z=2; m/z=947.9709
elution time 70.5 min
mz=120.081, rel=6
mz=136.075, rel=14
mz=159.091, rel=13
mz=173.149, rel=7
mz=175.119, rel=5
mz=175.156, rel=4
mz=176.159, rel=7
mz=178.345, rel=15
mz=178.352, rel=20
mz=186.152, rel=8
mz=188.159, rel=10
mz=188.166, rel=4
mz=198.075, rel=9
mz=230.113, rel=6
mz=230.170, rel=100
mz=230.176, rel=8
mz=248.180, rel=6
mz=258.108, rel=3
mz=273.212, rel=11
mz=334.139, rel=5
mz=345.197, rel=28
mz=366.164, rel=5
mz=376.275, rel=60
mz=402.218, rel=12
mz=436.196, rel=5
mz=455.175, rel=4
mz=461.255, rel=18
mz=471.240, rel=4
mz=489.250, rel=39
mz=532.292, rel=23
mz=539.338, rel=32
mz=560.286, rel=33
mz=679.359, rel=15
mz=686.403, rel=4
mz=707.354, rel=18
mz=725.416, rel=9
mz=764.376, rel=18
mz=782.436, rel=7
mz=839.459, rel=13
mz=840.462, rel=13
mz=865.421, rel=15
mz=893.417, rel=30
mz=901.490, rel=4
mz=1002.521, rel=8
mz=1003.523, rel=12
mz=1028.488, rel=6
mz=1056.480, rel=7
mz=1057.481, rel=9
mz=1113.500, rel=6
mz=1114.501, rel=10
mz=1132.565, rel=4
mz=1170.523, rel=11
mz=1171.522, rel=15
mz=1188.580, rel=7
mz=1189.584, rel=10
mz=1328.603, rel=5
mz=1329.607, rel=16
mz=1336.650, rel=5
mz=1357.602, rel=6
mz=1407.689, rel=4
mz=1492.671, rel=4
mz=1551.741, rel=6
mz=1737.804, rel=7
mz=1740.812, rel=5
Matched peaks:
- 376.275: y1 +K[+229.1629]
- 539.338: y2 +Y
- 725.416: y3 +W
- 782.436: y4 +G
- 839.459: y5 +G
- 1002.521: y6 +Y
- 1188.580: y8 +GE
- 345.197: b1 +[+229.1629]-D
- 402.218: b2 +G
- 489.250: b3 +S
- 560.286: b4 +A
- 707.354: b5 +F
- 764.376: b6 +G
- 893.417: b7 +E
- 1056.480: b8 +Y
- 1113.500: b9 +G
- 1170.523: b10 +G
- 471.240: b3-H2O
- 461.255: a3
- 532.292: a4
- 679.359: a5
- 865.421: a7
- 1028.488: a8
- 334.139: int(FGE)
- 120.081: Imm-F
- 136.075: Imm-Y
- 159.091: Imm-W
- 230.170: whole tag
- 840.462: y5+i
- 1057.481: b8+i
- 1171.522: b10+i
- 1189.584: y8+i
What it could be: {"[+229.1629]-DGSAFGEYGGWYK[+229.1629]": "confident"}
Modifications: a TMT 6/10/11-plex tag on the N-terminus and a TMT 6/10/11-plex tag on K13
Error: -1.6 ppm
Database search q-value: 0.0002
From protein: Kinesin light chain 1 (Klc1, O88447)
Residues: 441-453
Observed mass: 1893.927 Da
Residues whose order the peaks leave open: none

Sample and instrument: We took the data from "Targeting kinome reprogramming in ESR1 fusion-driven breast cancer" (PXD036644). Species in the dataset: Homo sapiens and Mus musculus. Experimental condition: material: patient-derived xenograft tumor; clinical group: ER-positive breast cancer; fraction: 04. Digestion enzyme: trypsin. Recorded with HCD fragmentation (instrument: LTQ Orbitrap).